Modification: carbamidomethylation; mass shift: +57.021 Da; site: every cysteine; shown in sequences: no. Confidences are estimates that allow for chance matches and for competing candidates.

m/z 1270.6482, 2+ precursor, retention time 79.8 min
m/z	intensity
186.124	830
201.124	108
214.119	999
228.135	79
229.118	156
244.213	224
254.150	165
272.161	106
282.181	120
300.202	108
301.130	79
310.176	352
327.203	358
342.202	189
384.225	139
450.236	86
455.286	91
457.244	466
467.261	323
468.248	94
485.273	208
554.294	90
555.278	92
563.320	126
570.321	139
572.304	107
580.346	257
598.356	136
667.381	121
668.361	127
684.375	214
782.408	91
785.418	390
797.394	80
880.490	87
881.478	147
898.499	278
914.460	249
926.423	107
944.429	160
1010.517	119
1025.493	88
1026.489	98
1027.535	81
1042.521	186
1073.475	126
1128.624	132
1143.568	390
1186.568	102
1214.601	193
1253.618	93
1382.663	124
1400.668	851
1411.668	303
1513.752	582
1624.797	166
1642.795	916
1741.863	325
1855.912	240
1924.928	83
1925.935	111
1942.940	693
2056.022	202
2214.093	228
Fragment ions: 310.176 [y2], 457.244 [y3], 684.375 [y5], 785.418 [y6], 914.460 [y7], 1042.521 [y8], 1143.568 [y9], 1214.601 [y10], 1400.668 [y12], 1513.752 [y13], 1642.795 [y14], 1741.863 [y15], 1855.912 [y16], 1942.940 [y17], 2056.022 [y18], 2214.093 [y20], 214.119 [b2], 327.203 [b3], 384.225 [b4], 485.273 [b5], 598.356 [b6], 898.499 [b9], 1027.535 [b10], 1025.493 [y8-NH3], 1253.618 [y11-H2O], 1382.663 [y12-H2O], 1624.797 [y14-H2O], 1924.928 [y17-H2O], 467.261 [b5-H2O], 468.248 [b5-NH3], 580.346 [b6-H2O], 667.381 [b7-H2O], 668.361 [b7-NH3], 782.408 [b8-NH3], 880.490 [b9-H2O], 881.478 [b9-NH3], 1010.517 [b10-NH3], 186.124 [a2], 201.124 [int. LS], 228.135 [int. NI], 229.118 [int. VE], 254.150 [int. IGT-H2O], 272.161 [int. IGT], 342.202 [int. VEI], 1026.489 [y8-NH3 13C], 1925.935 [y17-H2O 13C]
Ranked matches:
#1 NVIGTLSNVEIEGATQETNIFYK: 99%
PTMs: none | Formula: C112H178N28O39 | Precursor mass error: +0.5 ppm | Backbone bonds with an ion: 18 of 22 | Neutral mass: 2539.282 Da | Residues the ladder does not order: N1-V2, E12-G13, N19-I20, Y22-K23

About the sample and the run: The biological material was derived from Entamoeba histolytica HM-1:IMSS. Conditions of this sample: strain: HM-1:IMSS; material: trophozoites; genotype: empty vector (pEhEx-HA mock); treatment: DSP crosslinking; medium: BIS medium; extract: anti-HA co-immunoprecipitation eluate. Proteins were cut into peptides with trypsin. MS instrument: Orbitrap Fusion Lumos.